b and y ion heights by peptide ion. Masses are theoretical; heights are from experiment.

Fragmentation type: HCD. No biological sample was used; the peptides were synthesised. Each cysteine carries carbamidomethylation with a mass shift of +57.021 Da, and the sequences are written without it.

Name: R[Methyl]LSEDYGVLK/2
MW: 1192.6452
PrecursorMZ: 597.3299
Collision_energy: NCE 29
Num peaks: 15
147.113 40 y1+
260.197 53 y2+
359.265 2 y3+
416.287 4 y4+
418.201 13 b7++
467.735 6 b8++
500.283 2 b4+
579.350 46 y5+
615.310 64 b5+
694.377 2 y6+
778.373 6 b6+
835.394 53 b7+
934.463 100 b8+
1023.536 5 y9+
1047.547 50 b9+

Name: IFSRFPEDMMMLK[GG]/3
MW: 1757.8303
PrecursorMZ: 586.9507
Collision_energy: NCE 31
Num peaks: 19
261.160 100 b2+
374.240 47 y2+
496.745 10 b8++
504.293 4 b4+
505.280 19 y3+
562.266 9 b9++
627.786 7 b10++
636.321 7 y4+
651.361 7 b5+
749.846 7 y11++
767.361 12 y5+
823.380 15 y12++
877.457 5 b7+
992.484 28 b8+
1011.431 3 y7+
1123.524 18 b9+
1254.565 13 b10+
1255.552 9 y9+
1385.605 12 b11+

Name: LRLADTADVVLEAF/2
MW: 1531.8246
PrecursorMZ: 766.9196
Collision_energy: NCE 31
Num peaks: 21
166.086 44 y1+
237.123 36 y2+
270.192 2 b2+
366.166 7 y3+
428.730 19 b8++
454.314 2 b4+
478.264 53 b9++
479.250 5 y4+
527.798 49 b10++
569.341 9 b5+
578.318 4 y5+
584.340 13 b11++
648.862 5 b12++
670.388 2 b6+
741.425 6 b7+
856.452 56 b8+
955.521 84 b9+
1054.589 100 b10+
1167.673 34 b11+
1296.716 23 b12+
1367.753 4 b13+

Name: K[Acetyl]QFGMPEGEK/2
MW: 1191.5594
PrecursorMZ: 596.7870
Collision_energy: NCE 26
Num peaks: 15
147.113 4 y1+
276.155 1 y2+
299.171 48 b2+
333.177 7 y3+
446.240 12 b3+
462.219 1 y4+
503.261 3 b4+
559.272 37 y5+
634.302 9 b5+
690.313 5 y6+
747.334 31 y7+
860.397 2 b7+
894.403 100 y8+
1022.461 10 y9+
1046.461 2 b9+

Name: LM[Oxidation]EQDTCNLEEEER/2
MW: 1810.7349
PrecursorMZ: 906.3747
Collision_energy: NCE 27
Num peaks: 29
175.119 20 y1+
261.127 83 b2+
304.162 31 y2+
390.169 42 b3+
433.204 35 y3+
518.228 26 b4+
562.247 59 y4+
590.251 2 y9++
633.255 26 b5+
691.289 72 y5+
711.794 4 y11++
734.303 11 b6+
776.315 18 y12++
804.373 31 y6+
849.833 23 y13++
894.333 6 b7+
918.416 45 y7+
1008.376 9 b8+
1078.447 61 y8+
1121.460 16 b9+
1179.495 64 y9+
1250.503 6 b10+
1294.522 89 y10+
1379.545 5 b11+
1422.580 42 y11+
1508.588 2 b12+
1551.623 100 y12+
1637.630 3 b13+
1698.658 1 y13+

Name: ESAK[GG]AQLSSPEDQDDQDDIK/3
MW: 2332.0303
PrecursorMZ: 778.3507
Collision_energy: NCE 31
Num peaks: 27
147.113 11 y1+
217.082 3 b2+
260.197 16 y2+
375.224 5 y3+
488.715 1 y8++
490.251 4 y4+
530.257 4 b4+
601.294 7 b5+
618.309 9 y5+
659.276 100 y11++
702.792 16 y12++
729.353 8 b6+
733.336 15 y6+
802.850 2 y14++
842.437 6 b7+
848.363 23 y7+
858.371 1 b15++
929.469 5 b8+
976.422 11 y8+
1016.501 9 b9+
1023.467 2 y17++
1058.985 1 y18++
1091.449 24 y9+
1220.491 11 y10+
1317.544 26 y11+
1404.576 6 y12+
1491.608 4 y13+

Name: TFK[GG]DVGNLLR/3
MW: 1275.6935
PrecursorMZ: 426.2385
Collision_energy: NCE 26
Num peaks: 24
175.119 16 y1+
201.147 4 y3++
246.134 2 b3++
249.123 21 b2+
258.169 4 y4++
286.679 2 y5++
288.203 47 y2+
303.648 5 b4++
336.214 2 y6++
381.693 1 b6++
401.287 46 y3+
438.714 2 b7++
491.261 6 b3+
514.796 62 y8++
515.330 46 y4+
551.798 1 b9++
572.352 100 y5+
588.330 15 y9++
606.288 13 b4+
671.420 16 y6+
705.357 6 b5+
762.378 7 b6+
786.447 15 y7+
876.421 5 b7+

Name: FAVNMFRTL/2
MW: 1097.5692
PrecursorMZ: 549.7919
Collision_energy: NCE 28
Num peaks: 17
132.102 3 y1+
219.113 69 b2+
233.150 4 y2+
318.181 9 b3+
389.251 11 y3+
391.205 1 y6++
432.224 6 b4+
433.721 1 b7++
440.739 4 y7++
536.319 37 y4+
563.265 3 b5+
667.360 32 y5+
781.403 100 y6+
866.434 4 b7+
880.471 71 y7+
951.508 19 y8+
967.482 2 b8+

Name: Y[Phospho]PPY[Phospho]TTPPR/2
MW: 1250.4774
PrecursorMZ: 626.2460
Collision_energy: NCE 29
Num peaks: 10
175.119 11 y1+
341.090 15 b2+
369.224 20 y3+
456.205 44 y7++
470.272 4 y4+
504.731 100 y8++
571.320 18 y5+
681.172 9 b4+
814.349 8 y6+
911.402 82 y7+